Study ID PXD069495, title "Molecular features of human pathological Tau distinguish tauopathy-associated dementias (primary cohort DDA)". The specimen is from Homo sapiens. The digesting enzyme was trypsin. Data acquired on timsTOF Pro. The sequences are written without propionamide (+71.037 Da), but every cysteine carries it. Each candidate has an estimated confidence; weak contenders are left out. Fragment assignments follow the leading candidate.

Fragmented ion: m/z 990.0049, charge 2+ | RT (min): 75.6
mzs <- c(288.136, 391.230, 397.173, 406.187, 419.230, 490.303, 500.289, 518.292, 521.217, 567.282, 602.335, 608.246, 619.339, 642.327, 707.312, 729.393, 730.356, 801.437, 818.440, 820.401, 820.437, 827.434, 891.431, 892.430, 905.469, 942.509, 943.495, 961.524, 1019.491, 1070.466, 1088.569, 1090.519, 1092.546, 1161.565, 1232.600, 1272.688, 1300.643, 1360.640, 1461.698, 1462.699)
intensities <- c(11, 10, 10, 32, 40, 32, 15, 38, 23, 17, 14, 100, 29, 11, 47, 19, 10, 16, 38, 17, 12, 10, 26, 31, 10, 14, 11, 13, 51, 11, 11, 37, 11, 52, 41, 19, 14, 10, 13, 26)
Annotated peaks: y3 +GCR = 406.187 | y4 +N[Deamidated] = 521.217 | y5 +S = 608.246 | y6 +V = 707.312 | y7 +L = 820.401 | y8 +A = 891.431 | y9 +Q = 1019.491 | y10 +A = 1090.519 | y11 +A = 1161.565 | y12 +A = 1232.600 | y13 +Q = 1360.640 | y14 +T = 1461.698 | b4 = 419.230 | b5 +V = 518.292 | b6 +T = 619.339 | b8 +QA = 818.440 | b11 +AAQ = 1088.569 | b13 +AL = 1272.688 | b3-H2O = 288.136 | b5-H2O = 500.289 | b7-H2O = 729.393 | b10-H2O = 942.509 | b10-NH3 = 943.495 | a4 = 391.230 | a5 = 490.303
First choice: GTFLVTQAAAQALVSN[Deamidated]GCR
Certainty: firm, 98%
PTMs: deamidation on N16
Matched intensity: 77%
Backbone bonds with an ion: 13 of 18
Organism: Homo sapiens